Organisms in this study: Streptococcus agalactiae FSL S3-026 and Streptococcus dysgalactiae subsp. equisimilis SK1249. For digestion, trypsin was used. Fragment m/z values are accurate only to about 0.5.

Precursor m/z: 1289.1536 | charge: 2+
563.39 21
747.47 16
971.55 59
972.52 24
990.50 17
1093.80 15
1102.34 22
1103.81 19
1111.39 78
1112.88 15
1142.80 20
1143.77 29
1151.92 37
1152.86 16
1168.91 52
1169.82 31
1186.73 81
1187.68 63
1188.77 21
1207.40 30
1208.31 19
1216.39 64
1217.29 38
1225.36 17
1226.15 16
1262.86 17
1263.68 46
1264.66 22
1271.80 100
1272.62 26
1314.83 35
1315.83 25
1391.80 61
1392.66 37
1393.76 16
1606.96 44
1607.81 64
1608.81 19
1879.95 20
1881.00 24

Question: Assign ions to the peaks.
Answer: 563.39 y5, 747.47 y7, 990.50 y9, 1186.73 y11, 1314.83 y12, 1606.96 y14, 1879.95 y17, 1111.39 y20^2, 1168.91 y21^2, 971.55 b9, 1263.68 b11, 1391.80 b12, 1151.92 b21^2, 1216.39 b22^2, 1142.80 b21-H2O^2, 1102.34 b20^2 or y20-H2O^2, 972.52 b9 isotope, 1187.68 y11 isotope, 1264.66 b11 isotope, 1315.83 y12 isotope, 1392.66 b12 isotope, 1881.00 y17 isotope

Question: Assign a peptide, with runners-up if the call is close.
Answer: IKDNVQGTDYEKPVNEAITSVEK, probability 0.99

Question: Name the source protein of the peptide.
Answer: Protein B (P09879, Streptococcus agalactiae), residues 35 to 57 (not unique: other genes encoding it, 4).